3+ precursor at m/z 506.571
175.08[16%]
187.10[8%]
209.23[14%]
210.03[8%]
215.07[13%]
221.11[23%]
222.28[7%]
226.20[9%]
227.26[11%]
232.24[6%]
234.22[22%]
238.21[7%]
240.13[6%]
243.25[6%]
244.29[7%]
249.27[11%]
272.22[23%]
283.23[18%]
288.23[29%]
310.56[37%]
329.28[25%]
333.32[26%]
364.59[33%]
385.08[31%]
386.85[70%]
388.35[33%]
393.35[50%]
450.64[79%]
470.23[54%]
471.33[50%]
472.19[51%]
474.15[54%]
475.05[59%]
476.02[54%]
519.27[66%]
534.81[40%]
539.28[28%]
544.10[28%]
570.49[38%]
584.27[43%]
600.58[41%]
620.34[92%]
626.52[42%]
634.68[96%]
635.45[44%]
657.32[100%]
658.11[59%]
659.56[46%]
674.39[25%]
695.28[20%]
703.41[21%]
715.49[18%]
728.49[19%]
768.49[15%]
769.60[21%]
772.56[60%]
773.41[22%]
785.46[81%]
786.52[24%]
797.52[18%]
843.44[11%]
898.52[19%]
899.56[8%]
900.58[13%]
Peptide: [+42.0106]-KDADANAGLTSC[+57.0215]PR (outside chance, 35%) or K[+42.0106]DADANAGLTSC[+57.0215]PR (outside chance, 5%)
Localization is not certain.
Ions assigned (best match): y1 175.08 | y2 272.22 | b6²⁺ or a3 329.28 | b7²⁺ 364.59 | b8²⁺ 393.35 | b4 472.19 | y4 519.27 | b11²⁺ 544.10 | y5 620.34 | b6 657.32 | y13²⁺ 674.39 | b7 728.49 | b8 785.46 | b8+i 786.52 | y8-H2O 843.44 | b9 898.52 | b9+i 899.56

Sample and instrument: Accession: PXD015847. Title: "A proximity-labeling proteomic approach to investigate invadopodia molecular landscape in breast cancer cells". Derived from Homo sapiens. Conditions of this sample: strain: MDA-MB-231; material: cells; extract: avidin pulldown of biotinylated proteins. The protease used was trypsin. For these measurements the instrument was LTQ Orbitrap Velos. Fragment m/z values are accurate only to about 0.5.